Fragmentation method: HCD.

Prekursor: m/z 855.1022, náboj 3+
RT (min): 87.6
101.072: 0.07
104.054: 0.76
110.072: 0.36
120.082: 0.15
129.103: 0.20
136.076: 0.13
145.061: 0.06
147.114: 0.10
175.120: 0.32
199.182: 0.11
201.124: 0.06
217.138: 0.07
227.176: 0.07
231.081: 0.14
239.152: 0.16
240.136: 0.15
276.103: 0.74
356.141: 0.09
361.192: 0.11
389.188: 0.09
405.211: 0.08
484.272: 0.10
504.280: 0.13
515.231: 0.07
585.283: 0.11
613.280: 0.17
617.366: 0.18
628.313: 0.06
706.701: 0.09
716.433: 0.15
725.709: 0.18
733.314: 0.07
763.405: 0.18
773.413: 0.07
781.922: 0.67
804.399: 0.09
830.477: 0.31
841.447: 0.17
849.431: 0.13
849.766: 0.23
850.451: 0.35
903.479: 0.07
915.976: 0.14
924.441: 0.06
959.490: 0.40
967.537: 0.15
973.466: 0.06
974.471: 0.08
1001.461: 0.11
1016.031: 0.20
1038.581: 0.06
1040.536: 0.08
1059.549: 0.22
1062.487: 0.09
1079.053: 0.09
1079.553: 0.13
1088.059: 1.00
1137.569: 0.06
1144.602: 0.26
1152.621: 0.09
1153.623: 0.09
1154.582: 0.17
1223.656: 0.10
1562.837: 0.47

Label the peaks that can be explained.
1088.06 -> y20++, 104.05 -> imm. M, 276.10 -> b3+, 781.92 -> y14++, 1562.84 -> y14+, 959.49 -> y17++, 110.07 -> imm. H, 850.45 -> y15++, 175.12 -> y1+, 830.48 -> y7+, 1144.60 -> y21++, 849.77 -> precursor-NH3+++ M+1, 1059.55 -> y19++, 1016.03 -> y18++, 763.41 -> y21+++, 617.37 -> y5+, 841.45 -> y15-H2O++, 967.54 -> y8+, 716.43 -> y6+, 915.98 -> y16++, 1079.55 -> y20-NH3++, 504.28 -> y4+, 849.43 -> precursor-NH3+++, 361.19 -> a4+, 1001.46 -> b10+, 484.27 -> y8++, 1223.66 -> y11+, 1153.62 -> y10+ M+1, 1152.62 -> y10+, 389.19 -> b4+, 356.14 -> int SMH, 1079.05 -> y20-H2O++, 405.21 -> y3+, 515.23 -> b6-H2O+, 773.41 -> y14-NH3++, 201.12 -> int SL, 1038.58 -> y9+, 145.06 -> b2+, 628.31 -> b7-H2O+, 973.47 -> a10+, 924.44 -> b18++

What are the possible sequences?
SGMIGSLSMHPELANAHNVIVTER
How sure: confident